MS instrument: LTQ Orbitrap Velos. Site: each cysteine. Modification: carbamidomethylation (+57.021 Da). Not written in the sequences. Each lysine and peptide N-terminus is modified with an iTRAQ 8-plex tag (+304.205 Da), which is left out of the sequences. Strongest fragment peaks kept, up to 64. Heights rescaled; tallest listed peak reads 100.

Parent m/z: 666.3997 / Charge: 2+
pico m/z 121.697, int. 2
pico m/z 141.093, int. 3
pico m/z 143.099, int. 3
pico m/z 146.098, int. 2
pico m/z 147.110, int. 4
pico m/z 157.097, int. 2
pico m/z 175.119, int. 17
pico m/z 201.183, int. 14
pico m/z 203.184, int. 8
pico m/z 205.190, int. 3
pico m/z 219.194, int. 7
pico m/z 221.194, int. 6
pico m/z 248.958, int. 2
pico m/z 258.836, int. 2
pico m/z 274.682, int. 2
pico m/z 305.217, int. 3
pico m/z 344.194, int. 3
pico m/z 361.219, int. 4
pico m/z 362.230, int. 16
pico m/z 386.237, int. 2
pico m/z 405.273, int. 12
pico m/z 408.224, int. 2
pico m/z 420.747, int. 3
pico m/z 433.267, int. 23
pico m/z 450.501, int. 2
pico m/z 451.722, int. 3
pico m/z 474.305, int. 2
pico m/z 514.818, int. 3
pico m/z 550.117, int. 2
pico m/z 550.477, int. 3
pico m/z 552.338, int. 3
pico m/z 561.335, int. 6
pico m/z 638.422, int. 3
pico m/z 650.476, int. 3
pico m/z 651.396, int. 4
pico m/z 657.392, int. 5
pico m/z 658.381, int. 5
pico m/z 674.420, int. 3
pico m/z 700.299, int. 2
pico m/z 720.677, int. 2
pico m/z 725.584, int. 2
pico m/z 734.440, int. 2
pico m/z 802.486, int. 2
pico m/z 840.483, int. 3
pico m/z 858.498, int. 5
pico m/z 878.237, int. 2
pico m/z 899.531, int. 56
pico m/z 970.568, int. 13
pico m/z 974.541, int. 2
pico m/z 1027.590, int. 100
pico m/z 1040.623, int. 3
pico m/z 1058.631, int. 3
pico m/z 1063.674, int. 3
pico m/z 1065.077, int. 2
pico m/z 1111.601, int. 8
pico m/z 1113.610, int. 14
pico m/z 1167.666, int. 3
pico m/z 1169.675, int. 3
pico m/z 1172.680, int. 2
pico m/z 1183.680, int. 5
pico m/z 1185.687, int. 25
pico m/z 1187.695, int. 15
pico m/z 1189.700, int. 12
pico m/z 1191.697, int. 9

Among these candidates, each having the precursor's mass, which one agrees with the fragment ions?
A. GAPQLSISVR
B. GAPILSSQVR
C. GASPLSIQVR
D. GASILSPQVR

Answer: A

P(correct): 99%
Fragment assignments:
899.531,y8
433.267,b2
175.119,y1
362.230,b1
970.568,y9
405.273,a2
561.335,y5
657.392,precursor-H2O++
658.381,b4
858.498,b6
361.219,y3
344.194,y3-NH3
840.483,b6-H2O
674.420,y6
305.217,cleaved tag
474.305,y4